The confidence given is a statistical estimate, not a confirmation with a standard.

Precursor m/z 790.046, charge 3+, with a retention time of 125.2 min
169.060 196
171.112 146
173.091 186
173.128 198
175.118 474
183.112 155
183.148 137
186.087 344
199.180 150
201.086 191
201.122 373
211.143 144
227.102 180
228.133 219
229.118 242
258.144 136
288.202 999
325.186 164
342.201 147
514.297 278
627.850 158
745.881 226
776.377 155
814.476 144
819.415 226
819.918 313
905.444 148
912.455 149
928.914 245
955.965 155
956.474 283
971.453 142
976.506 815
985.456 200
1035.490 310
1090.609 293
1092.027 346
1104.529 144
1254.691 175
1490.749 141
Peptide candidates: {"GQGGGTSWFGGGQSKPEFTVDLR": 0.90}
Theoretical neutral mass: 2367.1244 Da | Share of listed intensity explained: 59% | Organism: Sparus aurata | Precursor neutral mass: 2367.116 Da
Peaks accounted for:
288.202: y2
976.506: y8
175.118: y1
201.122: int TV
1092.027: y21^2+
186.087: b2
819.918: y15^2+ iso1
956.474: y17^2+ iso1
229.118: int DL
819.415: y15^2+
745.881: y14^2+
173.128: int TV-CO
169.060: b2-NH3
227.102: int PE
183.112: int TV-H2O
955.965: y17^2+
912.455: y16^2+
1490.749: y14

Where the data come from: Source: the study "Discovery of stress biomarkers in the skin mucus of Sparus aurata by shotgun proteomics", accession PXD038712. Origin (species): Sparus aurata. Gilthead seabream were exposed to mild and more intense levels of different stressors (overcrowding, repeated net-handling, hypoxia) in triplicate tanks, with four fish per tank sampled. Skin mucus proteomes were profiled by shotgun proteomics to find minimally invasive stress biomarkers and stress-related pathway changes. The proteins were cleaved with trypsin. Instrument | Q Exactive.